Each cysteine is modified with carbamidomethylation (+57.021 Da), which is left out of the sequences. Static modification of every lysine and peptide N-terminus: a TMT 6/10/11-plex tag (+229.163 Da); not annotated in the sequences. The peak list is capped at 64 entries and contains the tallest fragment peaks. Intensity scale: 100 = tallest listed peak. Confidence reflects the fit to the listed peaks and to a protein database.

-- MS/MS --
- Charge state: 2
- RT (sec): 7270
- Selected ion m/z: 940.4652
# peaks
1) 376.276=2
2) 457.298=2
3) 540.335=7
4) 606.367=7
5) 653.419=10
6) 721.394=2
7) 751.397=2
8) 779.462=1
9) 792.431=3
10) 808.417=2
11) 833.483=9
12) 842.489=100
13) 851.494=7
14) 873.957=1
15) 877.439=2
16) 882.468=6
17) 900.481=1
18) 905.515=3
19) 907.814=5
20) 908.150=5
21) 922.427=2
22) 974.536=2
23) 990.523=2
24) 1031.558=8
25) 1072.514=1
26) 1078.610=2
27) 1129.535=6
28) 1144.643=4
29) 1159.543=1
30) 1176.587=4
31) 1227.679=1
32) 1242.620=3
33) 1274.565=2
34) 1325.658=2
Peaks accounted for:
376.276 → y(1)
606.367 → y(3)
721.394 → y(4)
792.431 → y(5)
905.515 → y(6)
1072.514 → y(7)
1129.535 → y(8)
1242.620 → y(9)
457.298 → b(2)
751.397 → b(4)
808.417 → b(5)
1159.543 → b(8)
1274.565 → b(9)
974.536 → y(7)-H3PO4
1031.558 → y(8)-H3PO4
1144.643 → y(9)-H3PO4
1325.658 → y(10)-H3PO4
540.335 → b(3)-H3PO4
653.419 → b(4)-H3PO4
877.439 → b(6)-H3PO4
990.523 → b(7)-H3PO4
1176.587 → b(9)-H3PO4
Rank 1: NIT(ph)IGS(ph)LADTEK [0.99]
Modifications: phosphorylation on T3 and phosphorylation on S6 | Chemical formula: C69[13C]8H134N16[15N]2O31P2 | Monoisotopic mass: 1878.9147 Da | Bonds covered: 9 of 11 | Taxon: Plasmodium falciparum | Order not fixed by the main ion series: N1-I2, T10-E11

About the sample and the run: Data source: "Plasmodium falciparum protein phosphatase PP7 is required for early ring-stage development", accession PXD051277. Organism of origin: Plasmodium falciparum 3D7. Experimental condition: strain: 3D7 DiCre PP7-HA:loxP; material: schizonts (saponin-lysed parasite pellet); medium: RPMI 1640 with Albumax II in human erythrocytes; extract: SMOAC phosphopeptide enrichment, basic reversed-phase fractionation; tmt channels: vehicle (DMSO) vs rapamycin-induced PP7 disruption, 5 each; fraction: fraction 4. Digestion enzyme: trypsin. Measured on Orbitrap Eclipse (CID).